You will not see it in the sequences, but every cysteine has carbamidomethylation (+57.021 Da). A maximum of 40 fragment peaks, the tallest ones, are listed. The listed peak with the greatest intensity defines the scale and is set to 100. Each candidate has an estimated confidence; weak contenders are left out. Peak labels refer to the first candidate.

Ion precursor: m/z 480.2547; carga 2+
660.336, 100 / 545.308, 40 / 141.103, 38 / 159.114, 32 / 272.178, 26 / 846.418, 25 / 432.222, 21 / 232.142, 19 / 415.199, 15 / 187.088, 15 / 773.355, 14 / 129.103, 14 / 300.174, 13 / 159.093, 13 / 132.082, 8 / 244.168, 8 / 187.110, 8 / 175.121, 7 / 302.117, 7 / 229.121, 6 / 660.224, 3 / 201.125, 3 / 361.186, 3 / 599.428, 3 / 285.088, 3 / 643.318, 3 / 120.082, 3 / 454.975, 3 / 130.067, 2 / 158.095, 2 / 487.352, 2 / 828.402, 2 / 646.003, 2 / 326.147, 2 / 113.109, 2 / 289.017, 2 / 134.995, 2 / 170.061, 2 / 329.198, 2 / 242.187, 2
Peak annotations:
175.12	y1 +R
232.14	y2 +G
361.19	y3 +E
432.22	y4 +A
545.31	y5 +L
660.34	y6 +D
846.42	y7 +W
300.17	b2 +LW
415.20	b3 +D
158.10	y1-NH3
828.40	y7-H2O
272.18	a2
201.13	DL-CO internal
229.12	DL internal
302.12	WD internal
159.09	imm(W)
Leading candidate: LWDLAEGR (prob. 99%)
Modified residues: none; Molecular formula: C43H66N12O13; Theoretical neutral mass: 958.4872 Da; Mass error: +7.9 ppm; Explained intensity: 63%; Bond coverage: 7 of 7; Protein's organism: Homo sapiens

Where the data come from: Material from Homo sapiens was analysed. Tandem mass spectra were obtained by HCD.